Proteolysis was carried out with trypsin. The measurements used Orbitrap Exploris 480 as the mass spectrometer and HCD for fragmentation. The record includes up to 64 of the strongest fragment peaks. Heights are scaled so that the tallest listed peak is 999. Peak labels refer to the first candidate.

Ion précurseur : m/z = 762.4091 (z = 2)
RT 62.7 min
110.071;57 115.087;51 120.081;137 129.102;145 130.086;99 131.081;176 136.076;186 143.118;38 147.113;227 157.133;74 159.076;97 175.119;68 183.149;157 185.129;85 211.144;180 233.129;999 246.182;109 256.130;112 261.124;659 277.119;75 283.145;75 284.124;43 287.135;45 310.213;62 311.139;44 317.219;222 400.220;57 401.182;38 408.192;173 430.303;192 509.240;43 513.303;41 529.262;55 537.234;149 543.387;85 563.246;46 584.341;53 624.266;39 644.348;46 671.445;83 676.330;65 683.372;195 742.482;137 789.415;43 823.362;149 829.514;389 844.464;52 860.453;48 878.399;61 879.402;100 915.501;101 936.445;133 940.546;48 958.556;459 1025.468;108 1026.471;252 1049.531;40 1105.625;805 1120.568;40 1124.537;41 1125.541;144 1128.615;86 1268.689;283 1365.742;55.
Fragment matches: 147.113 [y1]; 246.182 [y2]; 317.219 [y3]; 430.303 [y4]; 543.387 [y5]; 671.445 [y6]; 742.482 [y7]; 829.514 [y8]; 958.556 [y9]; 1105.625 [y10]; 1268.689 [y11]; 1365.742 [y12]; 683.372 [y12++]; 159.076 [b2]; 256.130 [b3]; 129.102 [y1-H2O]; 130.086 [y1-NH3]; 940.546 [y9-H2O]; 401.182 [b4-H2O]; 131.081 [a2]; 157.133 [int. IA-CO]; 185.129 [int. IA]; 233.129 [int. PY-CO]; 261.124 [int. PY]; 277.119 [int. FE]; 283.145 [int. YF-CO]; 287.135 [int. SAQ]; 311.139 [int. YF]; 400.220 [int. SAQI]; 408.192 [int. PYF]; 537.234 [int. PYFE]; 624.266 [int. PYFES]; 120.081 [Imm-F]; 136.076 [Imm-Y]
Peptide matches: {"SAPYFESAQIIAVK": "high"}
Molecular formula: C71H110N16O21 | Calculated mass: 1522.8031 Da | Matched intensity: 74% | Measured neutral mass: 1522.804 Da | Order not shown by the fragments: S1-A2